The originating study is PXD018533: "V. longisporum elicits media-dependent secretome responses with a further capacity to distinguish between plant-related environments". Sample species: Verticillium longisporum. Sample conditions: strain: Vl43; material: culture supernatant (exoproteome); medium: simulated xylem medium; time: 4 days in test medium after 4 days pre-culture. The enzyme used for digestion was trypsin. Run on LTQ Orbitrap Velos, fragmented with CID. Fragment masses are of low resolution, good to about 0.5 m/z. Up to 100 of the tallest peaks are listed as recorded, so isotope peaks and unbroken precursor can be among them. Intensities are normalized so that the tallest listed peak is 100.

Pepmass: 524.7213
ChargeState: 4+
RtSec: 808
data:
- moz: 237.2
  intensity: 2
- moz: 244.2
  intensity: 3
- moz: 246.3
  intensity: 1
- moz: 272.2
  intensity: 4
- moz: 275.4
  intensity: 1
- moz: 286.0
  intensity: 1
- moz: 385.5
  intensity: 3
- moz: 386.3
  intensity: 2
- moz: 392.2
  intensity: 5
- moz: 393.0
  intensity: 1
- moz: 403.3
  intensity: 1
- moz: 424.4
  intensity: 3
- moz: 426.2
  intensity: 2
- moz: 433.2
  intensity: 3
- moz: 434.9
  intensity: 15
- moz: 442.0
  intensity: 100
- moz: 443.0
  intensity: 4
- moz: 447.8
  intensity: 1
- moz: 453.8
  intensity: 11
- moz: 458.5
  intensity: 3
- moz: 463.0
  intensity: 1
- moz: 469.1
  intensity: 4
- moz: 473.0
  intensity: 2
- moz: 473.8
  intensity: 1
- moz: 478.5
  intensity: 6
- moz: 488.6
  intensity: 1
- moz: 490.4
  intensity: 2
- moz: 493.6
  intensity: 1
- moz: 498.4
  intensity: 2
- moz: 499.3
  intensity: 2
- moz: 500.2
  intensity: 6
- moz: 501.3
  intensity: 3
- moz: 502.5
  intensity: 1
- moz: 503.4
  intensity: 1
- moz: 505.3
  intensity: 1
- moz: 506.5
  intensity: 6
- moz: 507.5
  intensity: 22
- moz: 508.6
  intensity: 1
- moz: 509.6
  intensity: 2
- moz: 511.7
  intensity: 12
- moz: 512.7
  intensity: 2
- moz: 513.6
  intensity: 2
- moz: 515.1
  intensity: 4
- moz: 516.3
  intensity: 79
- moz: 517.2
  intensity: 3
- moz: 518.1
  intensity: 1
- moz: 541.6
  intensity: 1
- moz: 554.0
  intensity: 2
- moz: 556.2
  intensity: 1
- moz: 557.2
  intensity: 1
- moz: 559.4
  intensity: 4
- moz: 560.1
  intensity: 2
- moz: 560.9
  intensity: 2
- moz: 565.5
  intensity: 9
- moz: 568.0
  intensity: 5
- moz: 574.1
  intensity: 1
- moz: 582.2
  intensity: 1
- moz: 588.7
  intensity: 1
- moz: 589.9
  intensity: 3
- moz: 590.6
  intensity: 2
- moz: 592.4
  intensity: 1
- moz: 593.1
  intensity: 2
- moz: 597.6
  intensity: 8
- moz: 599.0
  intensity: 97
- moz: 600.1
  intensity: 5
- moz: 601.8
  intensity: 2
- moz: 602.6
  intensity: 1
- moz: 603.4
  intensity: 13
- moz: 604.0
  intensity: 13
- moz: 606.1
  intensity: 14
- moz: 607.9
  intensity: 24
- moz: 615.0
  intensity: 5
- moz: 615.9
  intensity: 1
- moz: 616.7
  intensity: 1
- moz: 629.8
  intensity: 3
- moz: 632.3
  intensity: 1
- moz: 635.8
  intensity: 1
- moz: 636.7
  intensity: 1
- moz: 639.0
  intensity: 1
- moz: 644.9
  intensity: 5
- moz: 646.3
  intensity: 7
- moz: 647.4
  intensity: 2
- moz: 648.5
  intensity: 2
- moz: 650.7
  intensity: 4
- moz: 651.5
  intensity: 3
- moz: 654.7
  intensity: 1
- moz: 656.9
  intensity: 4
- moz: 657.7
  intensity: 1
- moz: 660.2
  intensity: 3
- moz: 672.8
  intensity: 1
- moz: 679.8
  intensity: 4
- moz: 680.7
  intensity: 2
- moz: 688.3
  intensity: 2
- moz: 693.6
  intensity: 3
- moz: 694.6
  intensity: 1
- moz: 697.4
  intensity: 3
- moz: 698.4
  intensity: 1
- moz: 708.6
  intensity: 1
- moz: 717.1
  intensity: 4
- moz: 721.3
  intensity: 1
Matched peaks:
y7++: 442.0
y11+++: 453.8
y14+++ or b14+++: 565.5
b10-H2O++: 599.0
y15+++: 603.4
b10++: 607.9
y5+: 646.3
y5+ 13C: 647.4
Possible sequences:
1. QC(+57.02)NDGYSHHDVHNEQQK (confidence 99%)
Theoretical neutral mass: 2094.8562 Da
Error: -0.1 ppm
Cleavages seen: 4 of 16
Protein match: Uncharacterized protein (BN1708_006457, A0A0G4LF08)
Residues: 582-598
Protein's organism: Verticillium longisporum
Measured neutral mass: 2094.856 Da